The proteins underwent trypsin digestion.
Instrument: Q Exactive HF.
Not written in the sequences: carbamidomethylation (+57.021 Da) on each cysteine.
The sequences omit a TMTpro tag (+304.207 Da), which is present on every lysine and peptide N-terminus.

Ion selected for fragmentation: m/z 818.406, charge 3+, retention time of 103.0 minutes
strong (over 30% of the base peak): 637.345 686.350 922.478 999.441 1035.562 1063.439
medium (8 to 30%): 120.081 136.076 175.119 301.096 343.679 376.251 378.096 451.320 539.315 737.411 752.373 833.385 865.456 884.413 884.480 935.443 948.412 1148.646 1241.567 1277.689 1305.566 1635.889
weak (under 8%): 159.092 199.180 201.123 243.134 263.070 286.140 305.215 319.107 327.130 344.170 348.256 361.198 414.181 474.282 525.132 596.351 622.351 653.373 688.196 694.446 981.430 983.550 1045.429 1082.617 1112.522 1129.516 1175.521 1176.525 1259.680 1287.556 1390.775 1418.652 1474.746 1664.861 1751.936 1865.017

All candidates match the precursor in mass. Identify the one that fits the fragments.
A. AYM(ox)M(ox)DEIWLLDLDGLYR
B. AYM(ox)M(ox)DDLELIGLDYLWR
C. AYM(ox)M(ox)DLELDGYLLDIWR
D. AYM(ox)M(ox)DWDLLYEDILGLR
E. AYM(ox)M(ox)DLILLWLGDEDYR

AYM(ox)M(ox)DDLELIGLDYLWR, labeled B. Count the b and y ions that match: 6 for A, 20 for B, 10 for C, 6 for D and 6 for E.

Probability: 0.99
Peak labels: 136.076 = Y immonium; 159.092 = W immonium; 175.119 = y1; 243.134 = int. LE; 263.070 = int. M(ox)D; 286.140 = int. GLD; 305.215 = cleaved tag; 344.170 = y2-NH3; 348.256 = a1; 361.198 = y2; 376.251 = b1; 378.096 = int. M(ox)DD; 474.282 = y3; 525.132 = int. M(ox)M(ox)DD; 539.315 = b2; 622.351 = b3-CH4SO; 637.345 = y4; 686.350 = b3; 752.373 = y5; 833.385 = b4; 865.456 = y6; 884.413 = b5-CH4SO; 922.478 = y7; 948.412 = b5; 999.441 = b6-CH4SO; 1035.562 = y8; 1045.429 = b6-H2O; 1063.439 = b6; 1112.522 = b7-CH4SO; 1148.646 = y9; 1176.525 = b7; 1241.567 = b8-CH4SO; 1259.680 = y10-H2O; 1277.689 = y10; 1287.556 = b8-H2O; 1305.566 = b8; 1390.775 = y11; 1418.652 = b9